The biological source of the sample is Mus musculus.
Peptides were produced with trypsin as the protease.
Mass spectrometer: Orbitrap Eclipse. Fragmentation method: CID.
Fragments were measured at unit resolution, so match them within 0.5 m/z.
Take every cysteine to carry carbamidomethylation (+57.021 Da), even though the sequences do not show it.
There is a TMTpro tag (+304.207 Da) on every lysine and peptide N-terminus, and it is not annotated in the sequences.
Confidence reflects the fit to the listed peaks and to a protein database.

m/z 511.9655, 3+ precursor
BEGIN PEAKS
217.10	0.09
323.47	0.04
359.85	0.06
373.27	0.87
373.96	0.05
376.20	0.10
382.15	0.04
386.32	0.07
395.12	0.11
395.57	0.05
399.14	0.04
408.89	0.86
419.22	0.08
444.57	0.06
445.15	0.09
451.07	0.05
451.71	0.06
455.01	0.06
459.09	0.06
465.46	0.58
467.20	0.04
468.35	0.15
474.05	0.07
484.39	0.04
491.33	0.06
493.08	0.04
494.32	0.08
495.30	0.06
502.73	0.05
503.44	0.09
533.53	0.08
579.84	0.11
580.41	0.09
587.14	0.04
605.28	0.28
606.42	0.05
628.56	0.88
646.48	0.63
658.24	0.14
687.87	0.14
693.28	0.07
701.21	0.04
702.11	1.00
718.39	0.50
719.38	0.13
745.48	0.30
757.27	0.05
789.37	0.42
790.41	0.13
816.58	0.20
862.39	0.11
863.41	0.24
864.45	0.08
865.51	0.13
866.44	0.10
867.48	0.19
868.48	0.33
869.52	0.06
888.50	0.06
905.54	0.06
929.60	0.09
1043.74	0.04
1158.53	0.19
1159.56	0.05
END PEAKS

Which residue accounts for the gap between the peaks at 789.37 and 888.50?
They sit 99.13 apart, and that matches valine (V) (residue mass 99.07).

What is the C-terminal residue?
Residue: leucine or isoleucine (L/I).

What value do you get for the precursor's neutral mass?
1532.875 Da, i.e. (m/z − 1.00728) × 3.

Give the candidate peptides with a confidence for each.
VEIVAINDPFI
Confidence in the match: confident

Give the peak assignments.
373.27 b4^2; 376.20 y3; 408.89 b5^2; 465.46 b6^2; 491.33 y4; 579.84 b8^2; 605.28 y5; 606.42 y5+i; 628.56 b9^2; 646.48 b3; 702.11 b10^2; 718.39 y6; 719.38 y6+i; 745.48 b4; 789.37 y7; 790.41 y7+i; 816.58 b5; 888.50 y8; 929.60 b6; 1043.74 b7; 1158.53 b8; 1159.56 b8+i

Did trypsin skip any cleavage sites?
It has none.

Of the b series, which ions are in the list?
b3, b4, b5, b6, b7, b8, b9 and b10.

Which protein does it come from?
Glyceraldehyde-3-phosphate dehydrogenase (Gapdh, P16858), residues 26 to 36; number of other genes with the same peptide: 2.

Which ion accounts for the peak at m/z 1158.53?
The ion b8 accounts for m/z 1158.53: the first 8 residues (VEIVAIND), charge 1+.